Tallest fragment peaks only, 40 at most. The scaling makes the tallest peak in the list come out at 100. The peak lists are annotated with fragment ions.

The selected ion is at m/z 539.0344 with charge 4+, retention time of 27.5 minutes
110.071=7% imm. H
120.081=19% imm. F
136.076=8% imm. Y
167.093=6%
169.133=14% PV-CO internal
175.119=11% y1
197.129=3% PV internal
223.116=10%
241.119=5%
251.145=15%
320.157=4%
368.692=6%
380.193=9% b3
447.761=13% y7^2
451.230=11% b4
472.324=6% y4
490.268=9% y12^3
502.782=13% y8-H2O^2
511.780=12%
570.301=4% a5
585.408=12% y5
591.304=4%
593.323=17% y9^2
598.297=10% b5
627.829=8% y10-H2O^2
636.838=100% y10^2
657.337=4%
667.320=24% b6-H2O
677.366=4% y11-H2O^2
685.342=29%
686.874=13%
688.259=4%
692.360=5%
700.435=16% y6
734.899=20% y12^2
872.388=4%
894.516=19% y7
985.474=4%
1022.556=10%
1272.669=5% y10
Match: LHEAFSPVSYQH[+57.0215]DLALLR
Conf.: high, 90%
Matched intensity: 73% | Bond coverage: 11 of 17 | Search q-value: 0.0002 | Protein match: Coagulation factor XII (F12, P00748) | Location: 449-466 | Species: Homo sapiens | Order taken from the database: L1-E3, P7-V8, Y10-Q11, A15-L17

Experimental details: The sample material stems from Homo sapiens. Experimental condition: material: amniotic fluid. The protease used was trypsin. The instrument used was Orbitrap Exploris 480.